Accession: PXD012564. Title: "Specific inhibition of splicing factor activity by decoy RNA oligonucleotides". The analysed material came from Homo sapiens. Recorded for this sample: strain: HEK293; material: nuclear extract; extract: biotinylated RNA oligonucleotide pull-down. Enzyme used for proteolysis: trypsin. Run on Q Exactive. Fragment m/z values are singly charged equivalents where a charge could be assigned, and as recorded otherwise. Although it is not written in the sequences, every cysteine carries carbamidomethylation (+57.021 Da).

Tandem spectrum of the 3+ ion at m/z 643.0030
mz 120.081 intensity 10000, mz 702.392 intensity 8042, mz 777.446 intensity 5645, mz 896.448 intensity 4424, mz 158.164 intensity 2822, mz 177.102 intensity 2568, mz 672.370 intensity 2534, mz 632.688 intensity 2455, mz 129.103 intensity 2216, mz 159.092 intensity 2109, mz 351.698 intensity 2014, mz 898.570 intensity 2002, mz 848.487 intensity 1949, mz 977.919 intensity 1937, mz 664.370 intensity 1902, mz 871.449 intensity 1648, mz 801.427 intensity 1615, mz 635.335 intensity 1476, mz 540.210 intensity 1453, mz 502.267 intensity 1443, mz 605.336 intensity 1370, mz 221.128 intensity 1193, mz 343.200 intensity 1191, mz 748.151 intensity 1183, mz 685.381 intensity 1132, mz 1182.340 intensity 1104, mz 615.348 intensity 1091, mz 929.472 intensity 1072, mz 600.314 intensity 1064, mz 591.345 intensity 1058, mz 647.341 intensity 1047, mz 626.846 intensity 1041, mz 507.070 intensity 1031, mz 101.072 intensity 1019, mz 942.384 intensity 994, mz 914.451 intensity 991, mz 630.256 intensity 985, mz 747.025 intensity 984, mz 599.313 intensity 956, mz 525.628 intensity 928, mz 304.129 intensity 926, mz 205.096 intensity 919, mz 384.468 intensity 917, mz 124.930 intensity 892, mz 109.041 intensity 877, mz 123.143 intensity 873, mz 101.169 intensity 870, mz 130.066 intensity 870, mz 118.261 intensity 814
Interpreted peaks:
immonium F	120.081
y_6^2	351.698
y_5	605.336
y_6	702.392
y_15^2	871.449
b_8	896.448
Sequence: KGTYFDAIITDPPYGIR 90%
Modified residues: none
Chemical formula: C90H135N21O26
Monoisotopic mass: 1925.9887 Da
Precursor mass error: -0.8 ppm
Matched intensity: 31%
Cleavages seen: 4 of 16
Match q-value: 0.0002
Protein match: tRNA (guanine(10)-N(2))-methyltransferase TRMT11 (TRMT11, Q7Z4G4)
Location: 298-314
Taxon: Homo sapiens
Measured neutral mass: 1925.987 Da
Order not shown by the fragments: K1-G2, T3-I8, I9-D11, P13-R17